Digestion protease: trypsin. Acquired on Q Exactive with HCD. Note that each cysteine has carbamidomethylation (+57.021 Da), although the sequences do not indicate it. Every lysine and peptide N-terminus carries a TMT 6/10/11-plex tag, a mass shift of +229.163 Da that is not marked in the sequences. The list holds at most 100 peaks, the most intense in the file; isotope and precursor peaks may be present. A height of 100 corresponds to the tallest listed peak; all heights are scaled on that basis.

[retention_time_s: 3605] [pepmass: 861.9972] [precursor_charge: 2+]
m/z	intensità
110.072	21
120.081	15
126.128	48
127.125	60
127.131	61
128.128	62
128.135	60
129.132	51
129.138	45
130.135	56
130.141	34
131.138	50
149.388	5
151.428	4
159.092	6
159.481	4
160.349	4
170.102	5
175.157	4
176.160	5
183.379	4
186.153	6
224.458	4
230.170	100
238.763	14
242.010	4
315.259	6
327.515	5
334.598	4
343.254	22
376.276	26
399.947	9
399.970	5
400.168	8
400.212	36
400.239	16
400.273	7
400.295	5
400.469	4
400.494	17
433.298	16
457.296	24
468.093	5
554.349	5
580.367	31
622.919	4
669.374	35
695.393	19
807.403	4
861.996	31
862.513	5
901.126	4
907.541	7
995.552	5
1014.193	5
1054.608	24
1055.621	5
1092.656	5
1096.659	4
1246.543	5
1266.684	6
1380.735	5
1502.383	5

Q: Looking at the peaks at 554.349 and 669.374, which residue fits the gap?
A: The two peaks differ by 115.025; this matches asparagine (N) with deamidation, residue mass 115.027.

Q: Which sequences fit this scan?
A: LNPN(+0.98)FLVDFGK
Confidence: 99%

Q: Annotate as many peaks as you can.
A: 376.276: y1; 433.298: y2; 580.367: y3; 695.393: y4; 907.541: y6; 1054.608: y7; 1266.684: y9; 1380.735: y10; 343.254: b1; 457.296: b2; 554.349: b3; 669.374: b4; 315.259: a1; 861.996: precursor++; 120.081: Imm-F; 230.170: intact tag; 126.128: tag reporter; 127.125: tag reporter; 127.131: tag reporter; 128.128: tag reporter; 128.135: tag reporter; 129.132: tag reporter; 129.138: tag reporter; 130.135: tag reporter; 130.141: tag reporter; 131.138: tag reporter

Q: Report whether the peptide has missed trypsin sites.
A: Zero.

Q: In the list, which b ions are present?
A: b1, b2, b3 and b4.

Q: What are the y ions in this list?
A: y1, y2, y3, y4, y6, y7, y9 and y10.

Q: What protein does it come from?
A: Methanethiol oxidase (Selenbp1, Q8VIF7), residues 438 to 448.